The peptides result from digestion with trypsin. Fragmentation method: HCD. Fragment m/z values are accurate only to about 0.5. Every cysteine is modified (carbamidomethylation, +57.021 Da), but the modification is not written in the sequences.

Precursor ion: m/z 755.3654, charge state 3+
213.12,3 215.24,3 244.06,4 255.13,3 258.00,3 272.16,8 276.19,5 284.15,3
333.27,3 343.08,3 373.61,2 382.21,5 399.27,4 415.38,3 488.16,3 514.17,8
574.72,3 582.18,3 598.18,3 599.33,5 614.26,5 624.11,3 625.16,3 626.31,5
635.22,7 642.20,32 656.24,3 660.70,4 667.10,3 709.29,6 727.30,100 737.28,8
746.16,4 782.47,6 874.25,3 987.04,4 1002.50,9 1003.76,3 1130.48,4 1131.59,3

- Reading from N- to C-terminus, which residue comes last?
  Arginine, written R.

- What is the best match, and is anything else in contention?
  * QAVQDGFQLFQGYFFSEPR [high]

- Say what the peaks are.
  y2-17: 255.13
y2: 272.16
y4: 488.16
b6-17: 582.18
b6: 599.33
y5: 635.22
b7: 746.16
y6: 782.47
b8: 874.25
y8: 1002.50
y9: 1130.48
y9+i: 1131.59

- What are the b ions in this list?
  b6, b7 and b8.